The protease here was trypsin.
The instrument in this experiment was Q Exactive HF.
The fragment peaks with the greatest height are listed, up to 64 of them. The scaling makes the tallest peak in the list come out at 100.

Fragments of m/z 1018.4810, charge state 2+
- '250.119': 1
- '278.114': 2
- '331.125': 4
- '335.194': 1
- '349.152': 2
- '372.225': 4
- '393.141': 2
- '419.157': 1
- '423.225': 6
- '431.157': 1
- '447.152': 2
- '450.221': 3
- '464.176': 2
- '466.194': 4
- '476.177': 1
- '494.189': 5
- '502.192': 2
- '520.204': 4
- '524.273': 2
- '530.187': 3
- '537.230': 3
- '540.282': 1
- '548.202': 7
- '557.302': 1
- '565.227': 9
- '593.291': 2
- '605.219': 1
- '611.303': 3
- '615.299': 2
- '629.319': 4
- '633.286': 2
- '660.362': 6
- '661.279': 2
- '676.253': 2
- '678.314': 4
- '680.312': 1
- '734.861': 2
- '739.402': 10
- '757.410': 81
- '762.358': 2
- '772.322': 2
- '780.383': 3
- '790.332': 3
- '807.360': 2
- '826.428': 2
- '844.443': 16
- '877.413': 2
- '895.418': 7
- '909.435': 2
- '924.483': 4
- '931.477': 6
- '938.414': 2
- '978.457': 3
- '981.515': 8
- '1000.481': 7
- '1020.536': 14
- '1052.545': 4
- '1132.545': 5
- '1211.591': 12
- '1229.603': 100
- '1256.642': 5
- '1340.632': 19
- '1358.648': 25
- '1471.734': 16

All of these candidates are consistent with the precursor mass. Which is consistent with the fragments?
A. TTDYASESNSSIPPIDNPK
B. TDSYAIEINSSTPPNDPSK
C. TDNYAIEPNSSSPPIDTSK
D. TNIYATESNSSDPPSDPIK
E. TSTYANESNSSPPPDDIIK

TDNYAIEPNSSSPPIDTSK, option C.

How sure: very strong, 99%
Fragment assignments: 1229.603 = y12, 757.410 = y7, 1358.648 = y13, 1340.632 = y13-18, 1471.734 = y14, 844.443 = y8, 1211.591 = y12-18, 739.402 = y7-18, 565.227 = b5, 548.202 = b5-17, 660.362 = y6, 931.477 = y9, 423.225 = internal PPID, 1132.545 = y11, 494.189 = b4, 331.125 = b3, 466.194 = a4, 678.314 = b6, 790.332 = b7-17, 611.303 = internal PPIDTS, 450.221 = y4, 537.230 = a5, 807.360 = b7, 826.428 = y8-18, 349.152 = internal NYA, 661.279 = b6-17, 464.176 = internal DNYA, 393.141 = internal DNY, 524.273 = internal PPIDT, 615.299 = y12^2, 278.114 = internal NY, 335.194 = y3, 476.177 = b4-18, 250.119 = internal NY-28